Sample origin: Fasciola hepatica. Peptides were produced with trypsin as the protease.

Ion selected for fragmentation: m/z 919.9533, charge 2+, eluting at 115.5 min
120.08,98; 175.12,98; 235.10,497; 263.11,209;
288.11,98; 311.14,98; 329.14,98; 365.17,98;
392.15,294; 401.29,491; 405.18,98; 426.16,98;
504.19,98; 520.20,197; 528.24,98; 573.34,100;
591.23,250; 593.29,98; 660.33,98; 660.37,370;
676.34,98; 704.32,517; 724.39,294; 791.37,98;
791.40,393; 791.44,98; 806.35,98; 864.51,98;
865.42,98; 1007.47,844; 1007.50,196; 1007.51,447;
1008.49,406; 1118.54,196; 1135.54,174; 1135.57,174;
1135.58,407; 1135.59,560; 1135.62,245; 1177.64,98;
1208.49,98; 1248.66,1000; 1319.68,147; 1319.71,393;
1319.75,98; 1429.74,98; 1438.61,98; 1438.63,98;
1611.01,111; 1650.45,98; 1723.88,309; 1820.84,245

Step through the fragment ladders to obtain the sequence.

For the precursor at m/z 919.9533 in charge state 2+, the neutral mass is 1837.892 Da.

Take water plus a proton (19.018) as the start and read the y series from the C-terminus:
y1 175.12: +156.10 = R
y3 401.29: +226.17 = a gap consistent with L/I + L/I
y5 573.34: +172.05 = possibly D + G
y6 660.37: +87.03 = S
y7 791.40: +131.03 = M
y9 1007.47: +216.07 = possibly D + T, or E + S
y10 1135.58: +128.11 = K
y11 1248.66: +113.08 = L/I
y12 1319.71: +71.05 = A
y 1723.88: +404.17 = an unread stretch
Last y -> MH+ (whole peptide): 115.02 = D

We read the b series from the N-terminus, starting from a proton (1.007):
b2 263.11: +262.10 = possibly D + F
b3 392.15: +129.04 = E
b4 520.20: +128.05 = Q
b5 591.23: +71.03 = A
b6 704.32: +113.09 = L/I
b 1438.61: +734.29 = an unread stretch
Taking water and the last b ion from MH+ leaves 382.28 = an unread stretch

Given the precursor mass, the b ion at 263.11 and the y ion at 1723.88 break bonds that are 147.08 apart: F

These singly charged ions give only part of the sequence: DFEQALK[gap 216.07]MS[gap 172.05][gap 226.17]R. Mass does not tell L from I, so L stands for either.

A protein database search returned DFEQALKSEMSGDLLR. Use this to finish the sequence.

- SE: calculated 216.075, observed 216.07
- GD: calculated 172.048, observed 172.05
- LL: calculated 226.168, observed 226.17
Its calculated mass is 1837.888 Da, and the precursor gives 1837.892.

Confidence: firm, 99%
Annotation: 175.12 = y1 +R | 401.29 = y3 +LL | 573.34 = y5 +GD | 660.37 = y6 +S | 791.40 = y7 +M | 1007.47 = y9 +SE | 1135.58 = y10 +K | 1248.66 = y11 +L | 1319.71 = y12 +A | 724.39 = y13²⁺ +Q | 1723.88 = y15 +FE | 263.11 = b2 +DF | 392.15 = b3 +E | 520.20 = b4 +Q | 591.23 = b5 +A | 704.32 = b6 +L | 1438.61 = b13 | 1118.54 = y10-NH3 | 1429.74 = y13-H2O | 235.10 = a2 | 120.08 = imm. F